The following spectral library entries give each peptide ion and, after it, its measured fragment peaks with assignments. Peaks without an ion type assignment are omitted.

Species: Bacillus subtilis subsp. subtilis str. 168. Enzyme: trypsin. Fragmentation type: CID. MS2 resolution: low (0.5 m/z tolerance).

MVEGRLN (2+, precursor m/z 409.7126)
m_z = 203.05; abundance = 323; ann = a2
m_z = 231.05; abundance = 272; ann = b2
m_z = 360.11; abundance = 57; ann = b3
m_z = 400.44; abundance = 192; ann = p-H2O++
m_z = 459.25; abundance = 154; ann = y4
m_z = 460.28; abundance = 19; ann = y4 13C
m_z = 588.30; abundance = 999; ann = y5
m_z = 589.26; abundance = 107; ann = y5 13C
m_z = 686.35; abundance = 39; ann = b6
m_z = 687.35; abundance = 93; ann = y6
m_z = 688.32; abundance = 16; ann = y6 13C
Assignment confidence: firm